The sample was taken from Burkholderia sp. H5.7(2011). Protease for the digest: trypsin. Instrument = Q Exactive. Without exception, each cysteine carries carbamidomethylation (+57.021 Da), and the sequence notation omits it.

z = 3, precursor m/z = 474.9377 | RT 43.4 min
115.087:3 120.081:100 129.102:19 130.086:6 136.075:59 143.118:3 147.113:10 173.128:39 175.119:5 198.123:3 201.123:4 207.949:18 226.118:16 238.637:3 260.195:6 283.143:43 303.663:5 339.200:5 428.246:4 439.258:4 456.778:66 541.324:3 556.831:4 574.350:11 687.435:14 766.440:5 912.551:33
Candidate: FYSLPQLGKELK
How sure: 0.99
Could also be: n/a
Formula: C68H107N15O18
Error: -0.4 ppm
Intensity explained: 90%
Bond coverage: 6 of 11
Measured neutral mass: 1421.791 Da
Identified fragments:
| m/z | ion |
|---|---|
| 147.113 | y1 |
| 260.195 | y2 |
| 574.350 | y5 |
| 687.435 | y6 |
| 912.551 | y8 |
| 456.778 | y8(2+) |
| 556.831 | y10(2+) |
| 129.102 | y1-H2O |
| 130.086 | y1-NH3 |
| 283.143 | a2 |
| 173.128 | internal SL-CO |
| 198.123 | internal PQ-CO |
| 201.123 | internal SL |
| 226.118 | internal PQ |
| 339.200 | internal LPQ |
| 428.246 | internal LGKE |
| 120.081 | immonium F |
| 136.075 | immonium Y |